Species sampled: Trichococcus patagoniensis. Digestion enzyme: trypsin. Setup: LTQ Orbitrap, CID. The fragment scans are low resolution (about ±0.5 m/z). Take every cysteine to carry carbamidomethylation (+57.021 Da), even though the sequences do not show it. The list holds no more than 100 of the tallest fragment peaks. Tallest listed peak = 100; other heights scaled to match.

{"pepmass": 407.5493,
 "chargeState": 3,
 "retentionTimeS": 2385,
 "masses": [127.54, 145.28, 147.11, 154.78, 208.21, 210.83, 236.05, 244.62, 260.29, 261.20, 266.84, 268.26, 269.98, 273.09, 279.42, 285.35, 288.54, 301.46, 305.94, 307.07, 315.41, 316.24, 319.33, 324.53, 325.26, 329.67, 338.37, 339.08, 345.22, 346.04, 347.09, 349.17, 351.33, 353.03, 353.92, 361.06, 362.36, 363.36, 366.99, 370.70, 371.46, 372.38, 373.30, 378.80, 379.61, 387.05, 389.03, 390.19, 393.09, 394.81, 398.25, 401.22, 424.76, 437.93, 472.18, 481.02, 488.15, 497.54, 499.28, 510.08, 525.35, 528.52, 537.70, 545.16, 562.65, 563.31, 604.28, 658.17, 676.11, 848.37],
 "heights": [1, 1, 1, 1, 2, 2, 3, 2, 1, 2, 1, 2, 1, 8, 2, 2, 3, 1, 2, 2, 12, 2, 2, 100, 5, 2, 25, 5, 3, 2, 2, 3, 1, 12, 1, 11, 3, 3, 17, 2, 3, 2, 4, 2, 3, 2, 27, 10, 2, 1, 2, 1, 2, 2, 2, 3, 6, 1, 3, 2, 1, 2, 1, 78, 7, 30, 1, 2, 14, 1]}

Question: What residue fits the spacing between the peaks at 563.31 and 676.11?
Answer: That is a gap of 112.80, so it matches leucine or isoleucine (L/I) (residue mass 113.08).

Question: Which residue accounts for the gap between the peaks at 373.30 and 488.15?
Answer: The gap equals 114.85 and corresponds to aspartate (D), which has a residue mass of 115.03.

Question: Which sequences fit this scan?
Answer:
* YHDFIGDLIK (0.99)

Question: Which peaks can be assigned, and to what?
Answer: 373.30 y3 +LIK | 488.15 y4 +D | 545.16 y5 +G | 353.03 y9³⁺ | 563.31 b4 | 676.11 b5 +I | 338.37 b5²⁺ | 366.99 b6²⁺ +G | 481.02 b8²⁺ +DL

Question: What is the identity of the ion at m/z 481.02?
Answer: The peak at m/z 481.02 is the ion b8²⁺, which here means the first 8 residues (YHDFIGDL), charge 2+.

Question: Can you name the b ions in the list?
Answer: b4, b5, b6 and b8.